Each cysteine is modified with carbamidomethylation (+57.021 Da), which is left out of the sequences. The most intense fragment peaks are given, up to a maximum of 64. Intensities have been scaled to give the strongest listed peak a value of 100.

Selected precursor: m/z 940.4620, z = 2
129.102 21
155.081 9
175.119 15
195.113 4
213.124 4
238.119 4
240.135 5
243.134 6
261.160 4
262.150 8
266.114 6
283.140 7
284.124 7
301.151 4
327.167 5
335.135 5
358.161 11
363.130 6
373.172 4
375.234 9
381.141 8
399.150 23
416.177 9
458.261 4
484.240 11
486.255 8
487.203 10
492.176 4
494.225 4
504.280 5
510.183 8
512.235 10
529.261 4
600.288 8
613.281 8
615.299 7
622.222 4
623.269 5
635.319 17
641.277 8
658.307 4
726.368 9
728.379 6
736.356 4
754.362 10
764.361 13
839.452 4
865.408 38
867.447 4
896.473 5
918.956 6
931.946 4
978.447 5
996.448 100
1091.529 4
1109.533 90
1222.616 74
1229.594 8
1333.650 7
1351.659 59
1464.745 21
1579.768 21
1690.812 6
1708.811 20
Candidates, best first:
#1 (+43.01)-KEDLELIMTEMEISR: 0.99
Monoisotopic mass: 1878.9067 Da
Error: +1.5 ppm
Intensity explained: 76%
From protein: Huntingtin-interacting protein K (HYPK, Q9NX55)
Position in protein: 84-98
Protein's organism: Homo sapiens
Residues whose order the peaks leave open: none
Marked peaks: 175.119 = y1; 243.134 = int LE; 262.150 = y2; 283.140 = b2-H2O; 284.124 = b2-NH3; 301.151 = b2; 358.161 = int EDL; 375.234 = y3; 399.150 = b3-NH3; 416.177 = b3; 487.203 = int EDLE; 504.280 = y4; 512.235 = b4-NH3; 529.261 = b4; 635.319 = y5; 641.277 = b5-NH3; 658.307 = b5; 754.362 = b6-NH3; 764.361 = y6; 865.408 = y7; 867.447 = b7-NH3; 931.946 = precursor-NH3++; 978.447 = y8-H2O; 996.448 = y8; 1091.529 = y9-H2O; 1109.533 = y9; 1222.616 = y10; 1333.650 = y11-H2O; 1351.659 = y11; 1464.745 = y12; 1579.768 = y13; 1690.812 = y14-H2O; 1708.811 = y14

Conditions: The sample derives from Homo sapiens. Conditions of this sample: clinical group: histologically normal; time: adult; material: CD4+ T cells; extract: basic reversed-phase peptide fractionation; method: basic reversed-phase fractionation, LTQ Orbitrap Elite; fraction: 04. Peptides were produced with trypsin as the protease. Fragmented using HCD.